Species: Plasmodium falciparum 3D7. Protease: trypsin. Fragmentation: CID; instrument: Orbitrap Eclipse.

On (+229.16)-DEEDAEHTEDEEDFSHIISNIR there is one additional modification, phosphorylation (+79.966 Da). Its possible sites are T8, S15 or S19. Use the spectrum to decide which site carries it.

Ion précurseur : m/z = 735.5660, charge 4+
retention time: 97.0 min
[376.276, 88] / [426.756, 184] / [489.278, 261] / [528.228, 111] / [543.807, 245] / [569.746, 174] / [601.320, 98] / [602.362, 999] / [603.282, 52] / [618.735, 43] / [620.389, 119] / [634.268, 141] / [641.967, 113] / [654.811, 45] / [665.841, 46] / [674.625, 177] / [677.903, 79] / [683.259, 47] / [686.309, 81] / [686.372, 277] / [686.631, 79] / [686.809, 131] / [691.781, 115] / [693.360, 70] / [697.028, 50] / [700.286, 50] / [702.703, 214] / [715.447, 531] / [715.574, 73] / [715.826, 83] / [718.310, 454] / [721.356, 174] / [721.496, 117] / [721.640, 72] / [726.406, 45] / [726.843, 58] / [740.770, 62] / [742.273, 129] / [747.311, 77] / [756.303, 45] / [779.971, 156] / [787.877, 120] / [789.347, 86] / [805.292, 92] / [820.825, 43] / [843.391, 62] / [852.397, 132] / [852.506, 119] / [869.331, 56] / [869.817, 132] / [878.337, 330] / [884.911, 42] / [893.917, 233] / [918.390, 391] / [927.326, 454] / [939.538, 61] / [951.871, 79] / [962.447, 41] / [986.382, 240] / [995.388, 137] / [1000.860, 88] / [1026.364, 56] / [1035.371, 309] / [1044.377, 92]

What is seen for y9(2+) at 543.807, y14(2+) at 852.397 and b13(2+) at 927.326 fits T8 and does not fit S15. The site that agrees with y5 at 602.362, y6 at 715.447 and b13(2+) at 927.326 is T8 and not S19. The peptide is (+229.16)-DEEDAEHT(+79.97)EDEEDFSHIISNIR, with the modification on T8.

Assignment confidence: 0.99
Fragment matches: 426.756 [y7(2+)], 489.278 [y4], 528.228 [b7(2+)], 543.807 [y9(2+)], 569.746 [b8-H3PO4(2+)], 601.320 [y10(2+)], 602.362 [y5], 603.282 [b3], 618.735 [b8(2+)], 634.268 [b9-H3PO4(2+)], 665.841 [y11(2+)], 674.625 [y16(3+)], 683.259 [b9(2+)], 691.781 [b10-H3PO4(2+)], 715.447 [y6], 718.310 [b4], 721.356 [y12-H2O(2+)], 740.770 [b10(2+)], 742.273 [b16(3+)], 756.303 [b11-H3PO4(2+)], 779.971 [b17(3+)], 787.877 [y13(2+)], 789.347 [b5], 805.292 [b11(2+)], 820.825 [b12-H3PO4(2+)], 843.391 [y14-H2O(2+)], 852.397 [y14(2+)], 852.506 [y7], 869.817 [b12(2+)], 878.337 [b13-H3PO4(2+)], 893.917 [y15-H3PO4(2+)], 918.390 [b6], 927.326 [b13(2+)], 939.538 [y8], 951.871 [b14-H3PO4(2+)], 962.447 [y16-H3PO4(2+)], 995.388 [b15-H3PO4(2+)], 1000.860 [b14(2+)], 1035.371 [b15-H2O(2+)], 1044.377 [b15(2+)]